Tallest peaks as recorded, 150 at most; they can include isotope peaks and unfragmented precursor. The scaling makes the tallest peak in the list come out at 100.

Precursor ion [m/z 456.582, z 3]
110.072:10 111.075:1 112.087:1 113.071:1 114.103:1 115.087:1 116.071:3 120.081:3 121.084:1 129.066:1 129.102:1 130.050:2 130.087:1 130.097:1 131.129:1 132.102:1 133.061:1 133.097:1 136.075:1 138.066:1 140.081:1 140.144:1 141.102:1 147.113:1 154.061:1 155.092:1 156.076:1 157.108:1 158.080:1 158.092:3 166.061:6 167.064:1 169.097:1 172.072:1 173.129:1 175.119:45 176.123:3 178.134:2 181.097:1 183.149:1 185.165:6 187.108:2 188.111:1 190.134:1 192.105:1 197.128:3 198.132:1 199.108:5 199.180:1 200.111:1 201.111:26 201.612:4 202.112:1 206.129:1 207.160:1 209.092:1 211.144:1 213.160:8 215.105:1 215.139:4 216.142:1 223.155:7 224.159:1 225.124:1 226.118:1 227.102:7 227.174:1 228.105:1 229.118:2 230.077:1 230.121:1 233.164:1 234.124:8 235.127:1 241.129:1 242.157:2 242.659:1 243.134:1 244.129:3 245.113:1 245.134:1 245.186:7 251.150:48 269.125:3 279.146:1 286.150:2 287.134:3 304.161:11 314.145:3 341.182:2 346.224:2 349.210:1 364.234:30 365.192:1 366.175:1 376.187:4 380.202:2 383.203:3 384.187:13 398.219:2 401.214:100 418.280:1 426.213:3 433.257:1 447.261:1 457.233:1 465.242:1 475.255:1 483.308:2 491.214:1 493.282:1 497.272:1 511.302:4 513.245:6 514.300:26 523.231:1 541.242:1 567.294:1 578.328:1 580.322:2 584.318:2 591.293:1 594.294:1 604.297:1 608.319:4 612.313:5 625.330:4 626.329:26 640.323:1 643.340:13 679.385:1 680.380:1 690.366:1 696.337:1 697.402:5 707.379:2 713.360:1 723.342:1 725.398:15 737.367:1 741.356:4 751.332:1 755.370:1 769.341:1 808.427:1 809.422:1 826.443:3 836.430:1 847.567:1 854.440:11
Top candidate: LHLFDVEIPER
Certainty: 0.99
Other possibilities: none
Calculated mass: 1366.7245 Da | Matched intensity: 79% | Bond coverage: 9 of 10 | Precursor neutral mass: 1366.724 Da
Peak annotations: imm(H) 110.072, imm(H) M+1 111.075, imm(R-NH3) 112.087, imm(F) 120.081, imm(F) M+1 121.084, y(1)-H2O 157.108, y(1)-NH3 158.092, y(1) 175.119, y(1) M+1 176.123, int. IP-CO 183.149, int. DV-CO 187.108, int. DV-CO M+1 188.111, y(3)-H2O++ 192.105, int. PE-CO 199.108, int. PE-CO M+1 200.111, y(3)++ 201.111, y(3)++ M+1 201.612, y(3)++ M+2 202.112, int. PE-H2O 209.092, int. IP 211.144, int. DV 215.105, int. EI-CO 215.139, int. EI-CO M+1 216.142, a(2) 223.155, a(2) M+1 224.159, int. EI-H2O 225.124, int. PE 227.102, int. PE M+1 228.105, int. VE 229.118, int. VE M+1 230.121, int. EI 243.134, b(2) 251.150, y(2)-H2O 286.150, y(2)-NH3 287.134, y(2) 304.161, b(3)-H2O 346.224, b(3) 364.234, int. LFD 376.187, y(3)-H2O 383.203, y(3)-NH3 384.187, int. HLF 398.219, y(3) 401.214, int. LFDV 475.255, a(4) 483.308, int. FDVE 491.214, y(4)-NH3 497.272, b(4) 511.302, int. HLFD 513.245, y(4) 514.300, b(5)-H2O 608.319, y(5)-H2O 625.330, b(5) 626.329, y(5) 643.340, a(6) 697.402, b(6) 725.398, a(7) 826.443, b(7)-H2O 836.430, b(7) 854.440

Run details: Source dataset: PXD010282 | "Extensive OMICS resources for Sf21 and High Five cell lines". Organisms in this study: Spodoptera frugiperda and Trichoplusia ni. The digestion used trypsin. The software merged each recognised isotope cluster into one peak at charge 1.